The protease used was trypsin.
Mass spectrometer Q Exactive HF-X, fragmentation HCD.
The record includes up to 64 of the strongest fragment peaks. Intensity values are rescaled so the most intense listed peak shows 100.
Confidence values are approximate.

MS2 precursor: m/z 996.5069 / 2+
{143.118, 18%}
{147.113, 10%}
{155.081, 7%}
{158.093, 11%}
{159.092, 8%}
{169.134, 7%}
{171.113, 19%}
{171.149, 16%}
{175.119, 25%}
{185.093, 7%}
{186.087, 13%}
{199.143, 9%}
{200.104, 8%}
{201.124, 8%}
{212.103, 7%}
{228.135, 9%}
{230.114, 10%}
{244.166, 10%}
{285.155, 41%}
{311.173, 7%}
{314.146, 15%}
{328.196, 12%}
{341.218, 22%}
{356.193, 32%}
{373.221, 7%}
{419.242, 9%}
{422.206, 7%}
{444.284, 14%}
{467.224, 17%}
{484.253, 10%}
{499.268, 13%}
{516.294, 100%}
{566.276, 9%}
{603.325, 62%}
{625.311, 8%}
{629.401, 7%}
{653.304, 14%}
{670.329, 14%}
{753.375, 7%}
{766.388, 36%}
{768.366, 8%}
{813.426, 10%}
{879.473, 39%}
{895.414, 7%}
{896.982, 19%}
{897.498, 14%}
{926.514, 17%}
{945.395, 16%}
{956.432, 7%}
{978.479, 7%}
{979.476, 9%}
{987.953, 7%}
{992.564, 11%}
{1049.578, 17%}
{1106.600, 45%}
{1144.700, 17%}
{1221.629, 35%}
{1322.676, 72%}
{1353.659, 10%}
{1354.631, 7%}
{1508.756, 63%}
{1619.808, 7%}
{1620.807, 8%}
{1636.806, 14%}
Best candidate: GLNAQWTN[Deamidated]GGLIYSPPFR
P(correct): 99%
Molecular formula: C92H134N24O26
Calculated mass: 1990.9901 Da
Intensity explained: 72%
Bonds covered: 15 of 17
Neutral mass: 1990.999 Da
Order not shown by the fragments: G1-L2, P16-F17
Assigned peaks:
mz,ion
143.118,a2
158.093,y1-NH3
159.092,Imm-W
171.113,b2
175.119,y1
185.093,internal-SP
186.087,internal-NA
200.104,internal-AQ
228.135,internal-LN
285.155,b3
314.146,internal-NAQ
328.196,a4
341.218,internal-GGLI
356.193,b4
419.242,y3
467.224,b5-NH3
484.253,b5
499.268,y4-NH3
516.294,y4
603.325,y5
653.304,b6-NH3
670.329,b6
753.375,b7-H2O
766.388,y6
879.473,y7
992.564,y8
1049.578,y9
1106.600,y10
1221.629,y11
1322.676,y12
1508.756,y13
1636.806,y14